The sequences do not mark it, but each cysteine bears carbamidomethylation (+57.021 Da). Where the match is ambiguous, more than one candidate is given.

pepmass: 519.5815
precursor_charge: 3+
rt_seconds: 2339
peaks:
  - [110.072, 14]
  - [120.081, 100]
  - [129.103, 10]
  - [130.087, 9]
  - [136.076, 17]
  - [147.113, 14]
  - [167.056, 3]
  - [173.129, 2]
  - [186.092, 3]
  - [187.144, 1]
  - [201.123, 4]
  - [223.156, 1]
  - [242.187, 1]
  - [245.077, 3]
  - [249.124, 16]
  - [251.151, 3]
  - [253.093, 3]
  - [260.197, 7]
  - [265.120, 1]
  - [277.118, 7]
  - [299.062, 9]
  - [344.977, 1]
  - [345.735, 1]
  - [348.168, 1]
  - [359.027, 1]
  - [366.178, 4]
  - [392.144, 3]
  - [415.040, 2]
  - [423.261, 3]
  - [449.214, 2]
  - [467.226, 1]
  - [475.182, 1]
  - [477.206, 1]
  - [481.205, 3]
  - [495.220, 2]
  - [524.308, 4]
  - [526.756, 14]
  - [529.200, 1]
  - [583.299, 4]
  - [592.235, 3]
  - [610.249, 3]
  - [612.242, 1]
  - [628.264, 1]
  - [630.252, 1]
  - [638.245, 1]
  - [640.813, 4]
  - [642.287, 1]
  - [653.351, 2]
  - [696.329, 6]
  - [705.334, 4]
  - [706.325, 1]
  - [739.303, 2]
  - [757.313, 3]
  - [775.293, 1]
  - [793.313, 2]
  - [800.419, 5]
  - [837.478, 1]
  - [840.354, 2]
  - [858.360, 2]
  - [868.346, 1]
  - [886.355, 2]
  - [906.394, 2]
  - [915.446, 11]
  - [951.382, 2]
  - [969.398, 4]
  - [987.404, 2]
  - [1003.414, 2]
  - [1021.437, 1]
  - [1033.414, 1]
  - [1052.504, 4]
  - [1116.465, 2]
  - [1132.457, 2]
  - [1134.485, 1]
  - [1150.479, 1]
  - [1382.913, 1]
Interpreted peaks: y1 +K at 147.113, y2 +L at 260.197, y3 +Y at 423.261, y4 +T at 524.308, y5 +E at 653.351, y6 +F at 800.419, y7 +D at 915.446, y8 +H at 1052.504, y8++ at 526.756, y9++ +L at 583.299, y10++ +D at 640.813, y11++ +E at 705.334, b2 +FE at 277.118, b3 +D at 392.144, b5 +LH at 642.287, b6 +D at 757.313, y1-H2O at 129.103, y1-NH3 at 130.087, y2-H2O at 242.187, y11-H2O++ at 696.329, b6-H2O at 739.303, b9-H2O at 1116.465, a2 at 249.124, LH-CO internal at 223.156, ED internal at 245.077, LH internal at 251.151, HD internal at 253.093, TY internal at 265.120, DLH internal at 366.178, DLHD internal at 481.205, EDLH internal at 495.220, imm(H) at 110.072, imm(F) at 120.081, imm(Y) at 136.076
Best candidate: FEDLHDFETYLK
Probability correct: 99%
Molecular formula: C73H101N15O23
Monoisotopic mass: 1555.7195 Da

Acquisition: The sample was prepared from Saccharomyces cerevisiae. Conditions of this sample: material: affinity-purified protein complexes from cell lysate; medium: YPD rich medium; time: grown to OD600 1.0; extract: anti-FLAG or IgG bead affinity purification, on-bead trypsin digest. Cleaved with trypsin. Mass spectrometer: Q Exactive HF. Fragmentation method: HCD.